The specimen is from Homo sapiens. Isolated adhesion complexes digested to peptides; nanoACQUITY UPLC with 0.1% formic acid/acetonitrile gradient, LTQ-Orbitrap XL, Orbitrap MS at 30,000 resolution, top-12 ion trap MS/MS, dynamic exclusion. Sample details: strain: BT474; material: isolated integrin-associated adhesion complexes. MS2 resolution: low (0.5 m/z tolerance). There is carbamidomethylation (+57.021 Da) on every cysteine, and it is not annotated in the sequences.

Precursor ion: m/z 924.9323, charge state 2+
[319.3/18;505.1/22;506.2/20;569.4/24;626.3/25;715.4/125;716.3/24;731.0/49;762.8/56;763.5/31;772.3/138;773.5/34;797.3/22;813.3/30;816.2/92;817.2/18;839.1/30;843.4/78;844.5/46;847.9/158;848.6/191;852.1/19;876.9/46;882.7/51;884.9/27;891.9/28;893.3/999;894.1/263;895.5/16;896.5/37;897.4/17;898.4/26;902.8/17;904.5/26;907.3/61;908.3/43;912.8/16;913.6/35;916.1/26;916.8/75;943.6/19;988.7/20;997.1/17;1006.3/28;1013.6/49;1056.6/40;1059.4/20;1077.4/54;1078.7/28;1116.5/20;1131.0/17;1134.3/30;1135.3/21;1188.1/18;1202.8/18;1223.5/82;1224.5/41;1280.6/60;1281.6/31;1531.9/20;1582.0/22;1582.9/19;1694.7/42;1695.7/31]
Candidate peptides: no peptide assigned
Neutral mass: 1847.850 Da